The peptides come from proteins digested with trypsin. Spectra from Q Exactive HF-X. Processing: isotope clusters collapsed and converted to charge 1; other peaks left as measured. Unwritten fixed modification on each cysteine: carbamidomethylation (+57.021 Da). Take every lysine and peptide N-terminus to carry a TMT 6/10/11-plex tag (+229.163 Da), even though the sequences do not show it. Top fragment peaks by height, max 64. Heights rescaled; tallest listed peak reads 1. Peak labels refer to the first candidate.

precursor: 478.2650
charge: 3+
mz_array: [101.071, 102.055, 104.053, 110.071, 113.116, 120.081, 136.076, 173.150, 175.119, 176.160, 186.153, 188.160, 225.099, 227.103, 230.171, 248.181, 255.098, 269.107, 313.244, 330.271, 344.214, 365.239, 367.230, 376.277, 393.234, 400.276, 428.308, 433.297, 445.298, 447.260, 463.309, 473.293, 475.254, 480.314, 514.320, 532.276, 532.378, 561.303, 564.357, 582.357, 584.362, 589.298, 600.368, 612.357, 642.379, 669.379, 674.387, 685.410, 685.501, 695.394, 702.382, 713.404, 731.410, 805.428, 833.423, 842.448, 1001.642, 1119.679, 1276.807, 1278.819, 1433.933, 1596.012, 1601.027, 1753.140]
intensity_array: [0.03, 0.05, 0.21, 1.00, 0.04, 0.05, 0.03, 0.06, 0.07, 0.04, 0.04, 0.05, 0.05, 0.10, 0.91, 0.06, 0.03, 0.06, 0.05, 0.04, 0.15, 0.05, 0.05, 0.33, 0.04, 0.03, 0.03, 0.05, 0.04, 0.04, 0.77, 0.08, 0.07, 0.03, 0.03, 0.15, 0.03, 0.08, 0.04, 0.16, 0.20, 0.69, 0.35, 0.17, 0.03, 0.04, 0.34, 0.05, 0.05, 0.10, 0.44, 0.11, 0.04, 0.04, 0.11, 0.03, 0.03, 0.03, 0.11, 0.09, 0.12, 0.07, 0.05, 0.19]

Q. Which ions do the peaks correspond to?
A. 376.277 = y1 +K | 463.309 = y2 +S | 600.368 = y3 +H | 731.410 = y4 +M | 344.214 = b1 +N | 475.254 = b2 +M | 532.276 = b3 +G | 589.298 = b4 +G | 702.382 = b5 +L | 833.423 = b6 +M | 445.298 = y2-H2O | 582.357 = y3-H2O | 713.404 = y4-H2O | 447.260 = a2 | 561.303 = a4 | 674.387 = a5 | 805.428 = a6 | 225.099 = int HS | 269.107 = int MH | 104.053 = imm M | 110.071 = imm H | 230.171 = intact tag

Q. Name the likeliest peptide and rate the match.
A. NMGGLMHSK
Probability correct: 99%
Next best: nothing close

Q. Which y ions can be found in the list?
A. y1, y2, y3 and y4.